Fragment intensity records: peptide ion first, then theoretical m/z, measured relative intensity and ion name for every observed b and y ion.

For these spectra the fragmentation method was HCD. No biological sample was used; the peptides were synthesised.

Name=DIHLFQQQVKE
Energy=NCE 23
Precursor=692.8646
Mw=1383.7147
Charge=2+
276.155|45 y(2)
366.177|50 b(3)
375.224|9 y(3)
479.261|32 b(4)
503.282|5 y(4)
505.756|14 b(8)^2
555.291|9 b(9)^2
578.809|100 y(9)^2
619.338|9 b(10)^2
626.330|14 b(5)
631.341|9 y(5)
635.351|32 y(10)^2
754.388|9 b(6)
759.400|9 y(6)
882.447|9 b(7)
906.468|32 y(7)
1010.505|14 b(8)
1019.552|23 y(8)
1109.574|36 b(9)
//

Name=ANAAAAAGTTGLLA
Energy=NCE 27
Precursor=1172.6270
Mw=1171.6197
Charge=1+
186.087|5 b(2)
203.139|5 y(2)
257.124|21 b(3)
328.162|32 b(4)
399.199|54 b(5)
470.236|100 b(6)
474.292|11 y(5)
541.273|71 b(7)
575.340|6 y(6)
598.294|52 b(8)
632.361|18 y(7)
699.342|54 b(9)
703.398|34 y(8)
774.436|23 y(9)
800.390|22 b(10)
845.473|6 y(10)
857.411|55 b(11)
970.495|78 b(12)
1083.579|39 b(13)
//

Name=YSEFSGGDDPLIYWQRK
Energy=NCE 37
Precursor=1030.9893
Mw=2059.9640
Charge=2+
147.113|1 y(1)
251.103|21 b(2)
303.214|10 y(2)
380.145|15 b(3)
431.272|14 y(3)
527.214|3 b(4)
552.322|5 y(8)^2
617.352|28 y(4)
780.415|57 y(5)
893.499|16 y(6)
1006.583|5 y(7)
1103.636|100 y(8)
1218.663|11 y(9)
1333.690|3 y(10)
1390.711|4 y(11)
1447.733|10 y(12)
1534.765|9 y(13)
1681.833|2 y(14)
//

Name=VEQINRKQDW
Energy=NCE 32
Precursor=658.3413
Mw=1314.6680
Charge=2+
205.097|15 y(1)
229.118|55 b(2)
320.124|25 y(2)
357.177|51 b(3)
498.783|37 b(8)^2
544.286|68 y(8)^2
556.296|100 b(9)^2
576.278|14 y(4)
608.807|73 y(9)^2
732.379|14 y(5)
740.405|12 b(6)
846.422|77 y(6)
868.500|54 b(7)
959.506|62 y(7)
1087.564|67 y(8)
1111.585|12 b(9)
1216.607|10 y(9)
//

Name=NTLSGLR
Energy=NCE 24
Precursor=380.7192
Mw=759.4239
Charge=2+
175.119|5 y(1)
216.098|29 b(2)
273.174|1 y(5)^2
288.203|2 y(2)
323.698|1 y(6)^2
329.182|4 b(3)
345.224|18 y(3)
432.257|100 y(4)
545.341|99 y(5)
646.388|9 y(6)
//

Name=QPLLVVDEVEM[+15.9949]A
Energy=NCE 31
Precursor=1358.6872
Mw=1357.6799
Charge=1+
226.119|12 b(2)
237.090|11 y(2)
339.203|32 b(3)
366.133|12 y(3)
452.287|81 b(4)
551.355|100 b(5)
650.424|37 b(6)
765.451|22 b(7)
808.339|3 y(7)
894.493|36 b(8)
993.562|14 b(9)
1122.604|7 b(10)
//

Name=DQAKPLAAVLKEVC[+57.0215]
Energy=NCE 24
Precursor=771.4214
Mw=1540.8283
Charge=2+
179.048|21 y(1)
244.093|36 b(2)
278.117|12 y(2)
315.130|56 b(3)
407.159|7 y(3)
443.225|14 b(4)
447.756|3 b(9)^2
504.298|1 b(10)^2
535.254|17 y(4)
540.278|2 b(5)
550.313|2 y(10)^2
568.345|3 b(11)^2
614.360|13 y(11)^2
632.867|67 b(12)^2
648.339|13 y(5)
649.879|10 y(12)^2
653.362|5 b(6)
682.401|100 b(13)^2
713.908|21 y(13)^2
724.399|7 b(7)
747.407|6 y(6)
795.436|9 b(8)
818.444|7 y(7)
889.481|5 y(8)
894.504|13 b(9)
1002.565|2 y(9)
1007.588|17 b(10)
1099.618|71 y(10)
1135.683|8 b(11)
1227.713|2 y(11)
1264.726|4 b(12)
1298.750|2 y(12)
1363.794|3 b(13)
//

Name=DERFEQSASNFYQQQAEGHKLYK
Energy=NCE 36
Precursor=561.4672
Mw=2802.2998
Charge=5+
147.113|100 y(1)
201.093|13 b(3)^2
245.077|19 b(2)
276.181|2 y(4)^2
292.164|7 y(7)^3
310.176|63 y(2)
339.148|17 b(5)^2
344.711|4 y(5)^2
373.221|12 y(6)^2
401.178|28 b(3)
403.177|13 b(6)^2
423.260|22 y(3)
437.743|6 y(7)^2
446.693|21 b(7)^2
482.212|7 b(8)^2
498.256|2 y(12)^3
525.728|10 b(9)^2
537.291|11 y(9)^2
548.246|19 b(4)
551.355|17 y(4)
585.293|3 y(14)^3
601.320|12 y(10)^2
656.284|16 b(11)^2
665.349|19 y(11)^2
677.289|42 b(5)
688.414|7 y(5)
745.436|19 y(6)
746.881|21 y(12)^2
805.348|24 b(6)
820.415|8 y(13)^2
874.478|8 y(7)
892.380|10 b(7)
945.515|16 y(8)
963.417|11 b(8)
1050.449|7 b(9)
1073.574|6 y(9)
1164.492|11 b(10)
//

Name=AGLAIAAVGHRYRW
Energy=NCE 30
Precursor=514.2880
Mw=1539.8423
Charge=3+
129.066|3 b(2)
205.097|5 y(1)
242.150|27 b(3)
313.187|15 b(4)
426.271|2 b(5)
437.725|2 y(6)^2
487.259|3 y(7)^2
522.778|15 y(8)^2
558.297|71 y(9)^2
614.839|79 y(10)^2
650.357|100 y(11)^2
706.899|9 y(12)^2
735.410|14 y(13)^2
//

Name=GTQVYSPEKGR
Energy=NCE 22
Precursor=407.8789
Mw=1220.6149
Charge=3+
159.076|24 b(2)
232.140|2 y(2)
287.135|8 b(3)
293.669|21 y(5)^2
337.185|31 y(6)^2
360.235|4 y(3)
386.203|5 b(4)
418.717|73 y(7)^2
468.251|100 y(8)^2
489.278|2 y(4)
532.280|84 y(9)^2
586.331|19 y(5)
673.363|13 y(6)
836.426|13 y(7)
//

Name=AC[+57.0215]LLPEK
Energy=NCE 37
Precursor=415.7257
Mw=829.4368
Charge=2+
147.113|23 y(1)
232.075|28 b(2)
276.155|17 y(2)
345.159|5 b(3)
373.208|100 y(3)
486.292|16 y(4)
599.376|4 y(5)
759.407|1 y(6)
//

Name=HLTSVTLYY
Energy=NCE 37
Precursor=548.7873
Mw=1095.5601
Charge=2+
182.081|100 y(1)
251.150|62 b(2)
345.145|28 y(2)
352.198|15 b(3)
439.230|14 b(4)
538.298|16 b(5)
639.346|35 b(6)
752.430|15 b(7)
//

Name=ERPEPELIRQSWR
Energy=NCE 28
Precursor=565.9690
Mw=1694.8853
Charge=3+
175.119|21 y(1)
286.151|29 b(2)
305.153|2 b(5)^2
361.198|3 y(2)
369.674|3 b(6)^2
426.217|3 b(7)^2
448.230|5 y(3)
479.783|54 y(7)^2
512.246|25 b(4)
560.809|6 b(9)^2
576.289|11 y(4)
592.830|86 y(9)^2
609.299|3 b(5)
624.838|2 b(10)^2
657.352|3 y(10)^2
668.354|8 b(11)^2
705.878|100 y(11)^2
738.342|27 b(6)
761.394|17 b(12)^2
851.426|10 b(7)
//